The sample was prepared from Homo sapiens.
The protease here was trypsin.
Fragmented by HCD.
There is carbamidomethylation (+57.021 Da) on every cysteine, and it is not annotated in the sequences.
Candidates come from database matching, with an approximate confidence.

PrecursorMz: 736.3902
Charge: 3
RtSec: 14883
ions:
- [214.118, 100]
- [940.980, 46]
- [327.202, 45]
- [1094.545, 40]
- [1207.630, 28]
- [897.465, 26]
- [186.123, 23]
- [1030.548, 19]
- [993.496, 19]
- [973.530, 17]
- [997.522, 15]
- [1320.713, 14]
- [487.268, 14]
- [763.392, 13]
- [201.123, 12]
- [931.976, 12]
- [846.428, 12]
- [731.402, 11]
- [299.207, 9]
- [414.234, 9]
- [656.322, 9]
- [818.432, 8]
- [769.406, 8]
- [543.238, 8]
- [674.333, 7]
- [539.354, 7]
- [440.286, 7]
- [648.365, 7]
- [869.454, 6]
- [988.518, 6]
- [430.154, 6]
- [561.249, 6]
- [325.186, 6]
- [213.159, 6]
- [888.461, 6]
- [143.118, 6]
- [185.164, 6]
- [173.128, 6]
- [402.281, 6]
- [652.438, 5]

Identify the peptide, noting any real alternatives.
1) [Carbamyl]-GILSGTSDLLLTFDEAEVRK (prob. 0.99)

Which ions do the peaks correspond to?
m/z 173.128: internal LS-CO
m/z 186.123: a(2)
m/z 201.123: internal LS
m/z 214.118: b(2)
m/z 299.207: a(3)
m/z 327.202: b(3)
m/z 402.281: y(3)
m/z 414.234: b(4)
m/z 731.402: y(6)
m/z 818.432: y(14)^2+
m/z 846.428: y(7)
m/z 888.461: y(16)-H2O^2+
m/z 897.465: y(16)^2+
m/z 931.976: y(17)-H2O^2+
m/z 940.980: y(17)^2+
m/z 988.518: y(18)-H2O^2+
m/z 993.496: y(8)
m/z 997.522: y(18)^2+
m/z 1094.545: y(9)
m/z 1207.630: y(10)
m/z 1320.713: y(11)

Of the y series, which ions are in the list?
y3, y6, y7, y8, y9, y10, y11, y14, y16, y17 and y18.

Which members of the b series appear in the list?
b2, b3 and b4.

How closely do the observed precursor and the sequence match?
From the calculated m/z, 736.3900, an error of +0.3 ppm follows.